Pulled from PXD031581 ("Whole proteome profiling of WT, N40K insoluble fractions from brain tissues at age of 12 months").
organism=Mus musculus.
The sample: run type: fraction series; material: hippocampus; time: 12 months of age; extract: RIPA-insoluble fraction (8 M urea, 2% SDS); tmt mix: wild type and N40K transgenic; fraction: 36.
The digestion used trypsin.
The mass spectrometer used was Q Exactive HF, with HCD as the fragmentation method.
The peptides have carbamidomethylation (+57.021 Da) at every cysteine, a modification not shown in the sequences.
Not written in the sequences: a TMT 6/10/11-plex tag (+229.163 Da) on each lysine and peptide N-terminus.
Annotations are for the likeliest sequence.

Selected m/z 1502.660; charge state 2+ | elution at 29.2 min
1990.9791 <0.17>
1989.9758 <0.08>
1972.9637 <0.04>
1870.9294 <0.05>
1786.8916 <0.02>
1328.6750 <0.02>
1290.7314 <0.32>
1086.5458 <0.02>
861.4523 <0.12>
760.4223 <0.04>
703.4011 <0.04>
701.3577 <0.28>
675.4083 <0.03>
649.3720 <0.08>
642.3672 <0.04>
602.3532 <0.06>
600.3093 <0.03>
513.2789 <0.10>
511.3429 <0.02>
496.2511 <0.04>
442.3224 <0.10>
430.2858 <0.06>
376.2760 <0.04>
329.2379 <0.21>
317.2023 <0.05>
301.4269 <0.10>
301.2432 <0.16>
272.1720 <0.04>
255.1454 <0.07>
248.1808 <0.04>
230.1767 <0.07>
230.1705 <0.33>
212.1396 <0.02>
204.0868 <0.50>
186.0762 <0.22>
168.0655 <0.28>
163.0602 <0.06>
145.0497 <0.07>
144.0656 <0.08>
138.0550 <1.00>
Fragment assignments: 138.0550 = HexNAc fragment, 144.0656 = HexNAc fragment, 168.0655 = HexNAc-2H2O, 186.0762 = HexNAc-H2O, 204.0868 = HexNAc, 230.1705 = intact tag, 255.1454 = y2-NH3, 272.1720 = y2, 301.2432 = a1, 329.2379 = b1, 442.3224 = b2, 496.2511 = y5-NH3, 513.2789 = y5, 600.3093 = y6, 602.3532 = b3, 675.4083 = a4, 701.3577 = y7, 703.4011 = b4, 760.4223 = b5, 1086.5458 = b8, 1786.8916 = Y0, 1989.9758 = Y1, 1990.9791 = Y1 13C
Hits:
* VICTGPN[Glycan:HexNAc2Hex5]DTSPGSPR as its M+1 isotope (0.90)
Chemical formula: C117[13C]4H200N23[15N]O61S; Theoretical neutral mass: 3002.3111 Da; Explained intensity: 77%; Bonds covered: 9 of 14; Taxon: Mus musculus; Order not shown by the fragments: P6-D8, P11-S13, P14-R15